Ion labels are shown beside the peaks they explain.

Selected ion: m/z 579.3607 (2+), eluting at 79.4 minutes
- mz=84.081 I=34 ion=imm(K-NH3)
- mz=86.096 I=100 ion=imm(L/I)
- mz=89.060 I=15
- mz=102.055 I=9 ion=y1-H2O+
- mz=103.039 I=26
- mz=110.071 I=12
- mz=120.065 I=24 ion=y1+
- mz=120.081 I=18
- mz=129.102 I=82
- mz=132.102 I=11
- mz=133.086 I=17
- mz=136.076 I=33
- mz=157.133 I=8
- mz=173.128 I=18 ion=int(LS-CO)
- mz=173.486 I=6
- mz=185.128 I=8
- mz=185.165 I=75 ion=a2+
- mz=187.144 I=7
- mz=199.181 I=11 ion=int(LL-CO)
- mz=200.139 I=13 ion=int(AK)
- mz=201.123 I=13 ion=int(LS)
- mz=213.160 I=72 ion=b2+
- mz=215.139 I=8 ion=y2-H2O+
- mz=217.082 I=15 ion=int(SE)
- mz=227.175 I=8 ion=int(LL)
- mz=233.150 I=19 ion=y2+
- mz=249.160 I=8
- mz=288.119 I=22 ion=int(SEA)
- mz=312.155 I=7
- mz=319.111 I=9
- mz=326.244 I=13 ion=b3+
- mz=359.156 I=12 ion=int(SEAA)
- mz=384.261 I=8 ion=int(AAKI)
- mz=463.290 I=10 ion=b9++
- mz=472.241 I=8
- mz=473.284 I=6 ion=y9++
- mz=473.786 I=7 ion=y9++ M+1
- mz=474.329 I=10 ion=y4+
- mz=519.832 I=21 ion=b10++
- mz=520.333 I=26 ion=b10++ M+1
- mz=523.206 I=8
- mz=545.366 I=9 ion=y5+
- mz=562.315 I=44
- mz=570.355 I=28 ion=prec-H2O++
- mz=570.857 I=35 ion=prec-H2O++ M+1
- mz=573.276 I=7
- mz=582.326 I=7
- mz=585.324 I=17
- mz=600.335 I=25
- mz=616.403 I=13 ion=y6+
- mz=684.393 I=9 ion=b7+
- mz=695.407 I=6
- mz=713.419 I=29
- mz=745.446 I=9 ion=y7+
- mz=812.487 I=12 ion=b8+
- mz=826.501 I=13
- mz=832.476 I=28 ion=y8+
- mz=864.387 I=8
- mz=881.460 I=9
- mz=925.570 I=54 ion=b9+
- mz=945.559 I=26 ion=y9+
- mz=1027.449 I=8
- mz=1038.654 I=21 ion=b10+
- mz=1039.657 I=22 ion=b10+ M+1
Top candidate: VLLSEAAKILT [secure]
Modified residues: none; Theoretical neutral mass: 1156.7067 Da; Precursor mass error: +0.1 ppm; Order not fixed by the main ion series: V1-L2

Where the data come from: In terms of species, the sample is from Homo sapiens. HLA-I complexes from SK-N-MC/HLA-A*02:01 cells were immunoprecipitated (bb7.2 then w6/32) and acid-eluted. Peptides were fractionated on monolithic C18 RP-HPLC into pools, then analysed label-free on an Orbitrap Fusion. Recorded for this sample: run type: fraction series; strain: SK-N-MC expressing HLA-A*02:01; material: cells; health: Ewing sarcoma; treatment: interferon gamma; dose: 100 IU/mL; time: 24 h; extract: HLA class I peptides (bb7.2 immunoprecipitation); fraction: 9. The peptides were not produced by a protease digestion step. Tandem mass spectra were obtained on Orbitrap Fusion by means of HCD fragmentation.